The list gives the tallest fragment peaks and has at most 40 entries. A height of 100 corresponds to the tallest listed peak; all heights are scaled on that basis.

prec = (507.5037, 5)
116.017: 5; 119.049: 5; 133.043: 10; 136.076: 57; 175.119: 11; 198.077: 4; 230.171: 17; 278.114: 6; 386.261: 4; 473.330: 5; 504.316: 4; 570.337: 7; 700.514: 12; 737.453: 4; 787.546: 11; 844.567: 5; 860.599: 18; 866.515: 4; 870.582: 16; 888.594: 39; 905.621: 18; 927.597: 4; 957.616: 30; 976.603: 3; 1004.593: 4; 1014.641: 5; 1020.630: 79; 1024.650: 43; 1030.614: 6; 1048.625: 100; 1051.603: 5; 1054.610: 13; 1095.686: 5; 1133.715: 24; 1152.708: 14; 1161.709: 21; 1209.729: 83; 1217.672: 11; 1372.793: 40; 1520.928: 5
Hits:
1. [+229.1629]-LK[+229.1629]STC[+57.0215]IYGGAPK[+229.1629]GPQIR [99%]
Calculated mass: 2532.4819 Da; Mass error: +0.1 ppm; Order taken from the database: L1-K2, G13-I16
Identified fragments:
116.017: 5 = ?; 119.049: 5 = ?; 133.043: 10 = immonium C(cam); 136.076: 57 = immonium Y; 175.119: 11 = y_1+; 198.077: 4 = ?; 230.171: 17 = tag ion; 278.114: 6 = int(YGG); 386.261: 4 = ?; 473.330: 5 = ?; 504.316: 4 = y_7-NH3++; 570.337: 7 = y_5+; 700.514: 12 = b_2+; 737.453: 4 = int(PK[+229.1629]GPQ); 787.546: 11 = b_3+; 844.567: 5 = ?; 860.599: 18 = a_4+; 866.515: 4 = ?; 870.582: 16 = b_4-H2O+; 888.594: 39 = b_4+; 905.621: 18 = ?; 927.597: 4 = y_6+; 957.616: 30 = ?; 976.603: 3 = ?; 1004.593: 4 = ?; 1014.641: 5 = ?; 1020.630: 79 = a_5+; 1024.650: 43 = y_7+; 1030.614: 6 = b_5-H2O+; 1048.625: 100 = b_5+; 1051.603: 5 = ?; 1054.610: 13 = ?; 1095.686: 5 = y_8+; 1133.715: 24 = a_6+; 1152.708: 14 = y_9+; 1161.709: 21 = b_6+; 1209.729: 83 = y_10+; 1217.672: 11 = ?; 1372.793: 40 = y_11+; 1520.928: 5 = ?

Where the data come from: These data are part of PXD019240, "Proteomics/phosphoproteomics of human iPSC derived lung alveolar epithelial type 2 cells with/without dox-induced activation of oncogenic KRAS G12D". organism=Homo sapiens. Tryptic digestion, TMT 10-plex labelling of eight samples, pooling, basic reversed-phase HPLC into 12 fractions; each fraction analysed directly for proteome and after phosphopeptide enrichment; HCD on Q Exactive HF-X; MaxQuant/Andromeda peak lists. Digestion was done with trypsin. Run on Q Exactive HF-X. Peaks come from MaxQuant's processed lists, in which most multiply charged fragments are given as 1+.